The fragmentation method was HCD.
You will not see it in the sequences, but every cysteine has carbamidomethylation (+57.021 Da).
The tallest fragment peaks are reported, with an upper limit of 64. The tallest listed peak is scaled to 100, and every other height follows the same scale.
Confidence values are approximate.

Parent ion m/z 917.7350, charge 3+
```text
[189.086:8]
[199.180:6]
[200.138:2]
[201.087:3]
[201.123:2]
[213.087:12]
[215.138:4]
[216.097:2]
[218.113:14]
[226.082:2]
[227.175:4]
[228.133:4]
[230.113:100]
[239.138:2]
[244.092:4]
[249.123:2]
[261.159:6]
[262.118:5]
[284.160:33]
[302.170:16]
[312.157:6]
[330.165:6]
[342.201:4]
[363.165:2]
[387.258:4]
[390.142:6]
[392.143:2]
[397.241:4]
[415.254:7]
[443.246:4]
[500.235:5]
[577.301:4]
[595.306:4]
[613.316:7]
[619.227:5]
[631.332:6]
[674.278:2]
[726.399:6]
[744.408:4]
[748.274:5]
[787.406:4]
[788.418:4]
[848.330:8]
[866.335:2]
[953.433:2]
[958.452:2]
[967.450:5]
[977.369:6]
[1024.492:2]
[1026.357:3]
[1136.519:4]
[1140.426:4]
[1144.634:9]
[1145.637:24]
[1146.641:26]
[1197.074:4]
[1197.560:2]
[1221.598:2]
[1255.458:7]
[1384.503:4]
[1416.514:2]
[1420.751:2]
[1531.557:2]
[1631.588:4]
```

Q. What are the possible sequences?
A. STLIDTLFNTNFEDYESSHFCPN
Match confidence: 99%

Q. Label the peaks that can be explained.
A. 230.113 y2, 390.142 y3, 674.278 y5, 848.330 y7, 977.369 y8, 1140.426 y9, 1255.458 y10, 1384.503 y11, 1531.557 y12, 189.086 b2, 302.170 b3, 415.254 b4, 631.332 b6, 744.408 b7, 213.087 y2-NH3, 619.227 y10-H2O²⁺, 284.160 b3-H2O, 397.241 b4-H2O, 613.316 b6-H2O, 726.399 b7-H2O, 387.258 a4, 199.180 int(LI-CO), 215.138 int(TL), 216.097 int(NT), 227.175 int(LI), 261.159 int(LF), 262.118 int(FN), 330.165 int(IDT), 342.201 int(LID), 363.165 int(FNT), 392.143 int(FED), 443.246 int(TLID)

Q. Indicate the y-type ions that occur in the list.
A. y2, y3, y5, y7, y8, y9, y10, y11 and y12.